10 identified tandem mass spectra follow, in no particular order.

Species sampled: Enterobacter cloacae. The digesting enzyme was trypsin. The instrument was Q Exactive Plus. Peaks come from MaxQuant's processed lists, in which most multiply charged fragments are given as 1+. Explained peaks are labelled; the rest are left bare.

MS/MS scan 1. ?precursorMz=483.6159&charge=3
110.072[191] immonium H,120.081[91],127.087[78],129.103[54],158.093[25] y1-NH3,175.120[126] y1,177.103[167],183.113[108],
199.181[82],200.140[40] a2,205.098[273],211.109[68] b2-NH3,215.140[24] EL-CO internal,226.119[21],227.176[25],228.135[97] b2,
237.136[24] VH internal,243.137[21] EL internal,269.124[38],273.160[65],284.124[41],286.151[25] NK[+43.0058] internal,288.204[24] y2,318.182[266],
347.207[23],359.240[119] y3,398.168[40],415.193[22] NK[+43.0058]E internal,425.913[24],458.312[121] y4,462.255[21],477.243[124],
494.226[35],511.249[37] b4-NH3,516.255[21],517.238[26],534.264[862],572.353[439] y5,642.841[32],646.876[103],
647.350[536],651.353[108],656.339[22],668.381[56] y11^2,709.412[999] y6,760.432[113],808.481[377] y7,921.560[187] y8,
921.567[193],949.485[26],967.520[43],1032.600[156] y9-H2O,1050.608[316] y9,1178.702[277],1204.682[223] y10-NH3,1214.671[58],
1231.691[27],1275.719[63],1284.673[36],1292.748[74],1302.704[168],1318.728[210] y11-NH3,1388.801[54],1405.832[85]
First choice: LNK[+43.0058]ELVHNVALR (fairly confident, 90%)
Modifications: carbamylation on K3
Error: -0.1 ppm
Bond coverage: 11 of 11
Neutral mass: 1447.826 Da

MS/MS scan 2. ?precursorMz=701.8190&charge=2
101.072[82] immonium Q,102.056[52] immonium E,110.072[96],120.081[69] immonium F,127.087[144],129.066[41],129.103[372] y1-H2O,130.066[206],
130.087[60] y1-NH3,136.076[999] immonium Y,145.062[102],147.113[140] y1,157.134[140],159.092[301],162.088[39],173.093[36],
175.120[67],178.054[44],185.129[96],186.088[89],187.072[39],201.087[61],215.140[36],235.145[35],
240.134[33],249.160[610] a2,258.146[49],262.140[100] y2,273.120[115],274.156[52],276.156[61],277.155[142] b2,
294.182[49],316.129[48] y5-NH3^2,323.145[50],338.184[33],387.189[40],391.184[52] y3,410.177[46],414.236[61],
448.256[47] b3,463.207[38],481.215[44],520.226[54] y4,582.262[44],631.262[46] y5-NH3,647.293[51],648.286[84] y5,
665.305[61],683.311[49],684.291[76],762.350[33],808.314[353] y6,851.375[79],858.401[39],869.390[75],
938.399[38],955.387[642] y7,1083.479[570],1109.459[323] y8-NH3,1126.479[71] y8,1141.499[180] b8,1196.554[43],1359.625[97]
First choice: YIK[+43.0058]FC[+57.0215]QEEDK (fairly confident, 90%)
Modifications: carbamylation on K3 and carbamidomethylation on C5
Error: -0.0 ppm
Bond coverage: 8 of 9
Neutral mass: 1401.623 Da

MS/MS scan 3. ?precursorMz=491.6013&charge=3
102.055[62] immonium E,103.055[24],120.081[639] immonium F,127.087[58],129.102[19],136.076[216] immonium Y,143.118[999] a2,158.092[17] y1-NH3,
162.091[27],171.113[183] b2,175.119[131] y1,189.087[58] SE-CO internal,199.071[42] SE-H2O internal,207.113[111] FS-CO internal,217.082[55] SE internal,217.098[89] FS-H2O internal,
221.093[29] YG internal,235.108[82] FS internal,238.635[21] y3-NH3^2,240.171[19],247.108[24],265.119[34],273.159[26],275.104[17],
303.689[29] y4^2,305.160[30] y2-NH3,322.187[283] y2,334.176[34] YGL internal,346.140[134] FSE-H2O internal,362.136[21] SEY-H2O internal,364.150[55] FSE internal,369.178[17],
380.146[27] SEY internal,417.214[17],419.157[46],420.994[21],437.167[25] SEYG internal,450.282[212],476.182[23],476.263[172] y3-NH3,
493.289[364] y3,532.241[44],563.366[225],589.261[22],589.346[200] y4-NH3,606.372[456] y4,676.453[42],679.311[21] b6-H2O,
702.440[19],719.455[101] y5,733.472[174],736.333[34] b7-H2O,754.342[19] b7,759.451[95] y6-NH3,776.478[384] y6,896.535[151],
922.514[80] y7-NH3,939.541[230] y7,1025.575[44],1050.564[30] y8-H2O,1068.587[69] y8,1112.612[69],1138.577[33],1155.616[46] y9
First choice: GIFSEYGLLK[+43.0058]FR (fairly confident, 90%)
Modifications: carbamylation on K10
Error: -0.2 ppm
Bond coverage: 10 of 11
Neutral mass: 1471.782 Da

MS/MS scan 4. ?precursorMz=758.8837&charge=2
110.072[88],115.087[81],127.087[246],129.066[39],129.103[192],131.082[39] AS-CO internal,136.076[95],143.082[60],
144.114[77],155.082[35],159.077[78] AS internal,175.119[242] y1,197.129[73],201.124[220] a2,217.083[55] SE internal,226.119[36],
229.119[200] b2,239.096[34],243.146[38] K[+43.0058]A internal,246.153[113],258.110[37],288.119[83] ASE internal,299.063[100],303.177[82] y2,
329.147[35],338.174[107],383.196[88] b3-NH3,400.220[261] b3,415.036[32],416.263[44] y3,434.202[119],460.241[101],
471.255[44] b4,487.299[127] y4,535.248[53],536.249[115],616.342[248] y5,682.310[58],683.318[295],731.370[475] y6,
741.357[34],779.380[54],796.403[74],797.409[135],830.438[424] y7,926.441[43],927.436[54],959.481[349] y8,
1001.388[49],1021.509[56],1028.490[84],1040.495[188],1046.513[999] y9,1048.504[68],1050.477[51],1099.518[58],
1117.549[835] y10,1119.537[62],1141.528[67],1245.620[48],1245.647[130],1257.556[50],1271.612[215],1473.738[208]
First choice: VEK[+43.0058]ASEVDEALQR (fairly confident, 85%)
Modifications: carbamylation on K3
Error: -0.0 ppm
Bond coverage: 11 of 12
From protein: Pyruvate dehydrogenase [ubiquinone] (poxB, A0A3R8ZYG0)
Location: 501-513
Neutral mass: 1515.753 Da

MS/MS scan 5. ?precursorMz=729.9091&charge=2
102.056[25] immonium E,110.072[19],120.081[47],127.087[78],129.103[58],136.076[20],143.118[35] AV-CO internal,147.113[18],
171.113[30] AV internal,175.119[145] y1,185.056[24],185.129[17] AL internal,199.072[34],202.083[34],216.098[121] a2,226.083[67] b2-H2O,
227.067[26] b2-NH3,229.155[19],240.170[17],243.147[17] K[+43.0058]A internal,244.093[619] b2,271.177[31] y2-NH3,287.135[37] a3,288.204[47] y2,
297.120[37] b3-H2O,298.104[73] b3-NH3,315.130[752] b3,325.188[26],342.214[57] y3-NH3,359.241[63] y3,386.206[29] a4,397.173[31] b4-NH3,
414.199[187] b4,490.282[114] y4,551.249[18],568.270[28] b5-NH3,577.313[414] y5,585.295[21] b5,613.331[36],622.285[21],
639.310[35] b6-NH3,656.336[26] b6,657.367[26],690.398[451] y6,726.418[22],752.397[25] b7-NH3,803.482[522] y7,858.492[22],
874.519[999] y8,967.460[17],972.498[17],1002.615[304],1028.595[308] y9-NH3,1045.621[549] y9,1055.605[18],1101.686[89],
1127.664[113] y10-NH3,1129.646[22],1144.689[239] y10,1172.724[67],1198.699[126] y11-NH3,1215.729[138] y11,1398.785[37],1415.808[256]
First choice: NEAVK[+43.0058]ALLSMAIR (fairly confident, 90%)
Modifications: carbamylation on K5
Error: +0.8 ppm
Bond coverage: 11 of 12
Neutral mass: 1457.804 Da

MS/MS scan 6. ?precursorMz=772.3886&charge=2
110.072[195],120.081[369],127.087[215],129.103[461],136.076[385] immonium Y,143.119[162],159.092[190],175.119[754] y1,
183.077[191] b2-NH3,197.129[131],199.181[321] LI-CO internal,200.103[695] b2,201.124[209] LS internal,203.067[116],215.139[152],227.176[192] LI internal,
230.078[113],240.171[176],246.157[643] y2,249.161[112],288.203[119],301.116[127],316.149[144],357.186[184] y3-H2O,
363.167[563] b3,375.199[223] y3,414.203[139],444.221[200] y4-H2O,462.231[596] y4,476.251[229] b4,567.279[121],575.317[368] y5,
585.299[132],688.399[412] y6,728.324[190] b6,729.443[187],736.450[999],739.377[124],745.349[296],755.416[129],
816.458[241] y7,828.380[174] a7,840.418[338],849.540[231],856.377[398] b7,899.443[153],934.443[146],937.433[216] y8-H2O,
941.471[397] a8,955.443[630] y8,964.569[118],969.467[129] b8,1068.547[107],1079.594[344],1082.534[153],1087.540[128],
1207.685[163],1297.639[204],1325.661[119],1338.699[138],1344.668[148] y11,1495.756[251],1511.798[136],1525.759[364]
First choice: AQYLIDQLLSEAR and an aluminium ion in place of three protons (+23.958 Da), position not fixed by the fragments (fairly confident, 90%)
Neutral mass: 1542.763 Da

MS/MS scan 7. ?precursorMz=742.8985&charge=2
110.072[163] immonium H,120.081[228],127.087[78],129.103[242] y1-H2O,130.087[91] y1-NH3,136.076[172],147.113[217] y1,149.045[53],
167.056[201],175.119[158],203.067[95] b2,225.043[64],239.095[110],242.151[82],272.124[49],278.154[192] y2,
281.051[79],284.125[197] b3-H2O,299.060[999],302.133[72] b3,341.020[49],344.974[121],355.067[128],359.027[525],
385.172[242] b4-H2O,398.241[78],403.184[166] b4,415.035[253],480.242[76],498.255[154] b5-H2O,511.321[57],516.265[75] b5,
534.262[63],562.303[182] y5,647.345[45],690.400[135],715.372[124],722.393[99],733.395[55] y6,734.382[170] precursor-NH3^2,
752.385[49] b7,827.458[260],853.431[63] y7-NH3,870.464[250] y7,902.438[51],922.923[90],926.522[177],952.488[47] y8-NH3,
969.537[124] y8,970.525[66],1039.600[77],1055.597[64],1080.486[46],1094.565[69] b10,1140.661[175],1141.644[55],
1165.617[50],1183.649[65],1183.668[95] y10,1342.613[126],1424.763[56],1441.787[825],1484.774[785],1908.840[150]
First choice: DSVTLVHK[+43.0058]GNIMK (fairly confident, 85%)
Modifications: carbamylation on K8
Error: +0.5 ppm
Bond coverage: 10 of 12
Neutral mass: 1483.782 Da

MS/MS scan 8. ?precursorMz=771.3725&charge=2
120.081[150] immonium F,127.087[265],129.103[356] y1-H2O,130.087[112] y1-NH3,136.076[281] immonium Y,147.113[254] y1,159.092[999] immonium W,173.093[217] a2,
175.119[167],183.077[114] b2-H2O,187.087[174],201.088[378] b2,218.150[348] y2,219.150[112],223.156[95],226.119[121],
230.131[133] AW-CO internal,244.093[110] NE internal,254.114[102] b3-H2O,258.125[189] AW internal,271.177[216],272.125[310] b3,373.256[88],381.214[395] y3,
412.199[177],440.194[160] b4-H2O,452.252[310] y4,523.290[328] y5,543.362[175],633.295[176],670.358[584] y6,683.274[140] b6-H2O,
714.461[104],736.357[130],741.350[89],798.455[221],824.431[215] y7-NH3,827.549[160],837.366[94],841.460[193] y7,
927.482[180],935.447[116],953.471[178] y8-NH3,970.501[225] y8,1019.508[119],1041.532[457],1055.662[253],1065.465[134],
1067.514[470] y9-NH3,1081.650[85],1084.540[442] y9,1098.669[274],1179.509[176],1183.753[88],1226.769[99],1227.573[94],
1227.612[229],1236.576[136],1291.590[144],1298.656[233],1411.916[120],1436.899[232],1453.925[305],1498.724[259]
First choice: EAAWNEK[+43.0058]FAAYAK (fairly confident, 90%)
Modifications: carbamylation on K7
Error: -0.4 ppm
Bond coverage: 11 of 12
Neutral mass: 1540.730 Da

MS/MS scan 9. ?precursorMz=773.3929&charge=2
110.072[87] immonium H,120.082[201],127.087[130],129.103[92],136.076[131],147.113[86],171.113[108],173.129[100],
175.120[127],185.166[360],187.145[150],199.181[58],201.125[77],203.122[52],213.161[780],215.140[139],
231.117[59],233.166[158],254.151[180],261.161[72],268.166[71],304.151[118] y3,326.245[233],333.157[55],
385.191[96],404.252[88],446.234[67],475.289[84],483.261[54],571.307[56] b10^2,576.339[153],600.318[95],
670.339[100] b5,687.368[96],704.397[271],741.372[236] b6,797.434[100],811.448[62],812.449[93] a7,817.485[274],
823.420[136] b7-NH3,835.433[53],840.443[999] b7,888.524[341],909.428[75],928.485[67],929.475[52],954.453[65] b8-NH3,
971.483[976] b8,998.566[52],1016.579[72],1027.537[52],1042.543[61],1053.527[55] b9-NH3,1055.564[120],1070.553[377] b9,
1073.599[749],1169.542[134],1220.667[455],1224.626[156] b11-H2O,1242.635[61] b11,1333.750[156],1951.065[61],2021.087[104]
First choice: M[+15.9949]HTIK[+43.0058]AVMVATLGD (fairly confident, 85%)
Modifications: oxidation on M1 and carbamylation on K5
Error: +1.4 ppm
Bond coverage: 7 of 13
Neutral mass: 1544.771 Da

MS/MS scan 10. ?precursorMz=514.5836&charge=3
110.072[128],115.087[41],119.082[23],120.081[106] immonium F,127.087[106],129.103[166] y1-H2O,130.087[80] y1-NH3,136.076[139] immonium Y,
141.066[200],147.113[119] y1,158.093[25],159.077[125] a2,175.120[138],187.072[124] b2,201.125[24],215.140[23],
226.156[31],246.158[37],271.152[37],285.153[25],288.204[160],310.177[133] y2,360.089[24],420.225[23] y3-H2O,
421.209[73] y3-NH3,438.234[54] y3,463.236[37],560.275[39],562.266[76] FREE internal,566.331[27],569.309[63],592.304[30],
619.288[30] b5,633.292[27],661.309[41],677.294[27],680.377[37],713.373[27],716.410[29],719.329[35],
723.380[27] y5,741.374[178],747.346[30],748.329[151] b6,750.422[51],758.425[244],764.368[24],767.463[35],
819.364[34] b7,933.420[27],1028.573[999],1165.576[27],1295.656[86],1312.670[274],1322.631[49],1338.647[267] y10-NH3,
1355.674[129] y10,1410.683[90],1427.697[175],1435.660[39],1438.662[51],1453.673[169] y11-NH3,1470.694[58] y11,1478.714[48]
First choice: ADFREEANK[+43.0058]QYK (fairly confident, 90%)
Modifications: carbamylation on K9
Error: +1.3 ppm
Bond coverage: 8 of 11
Neutral mass: 1540.729 Da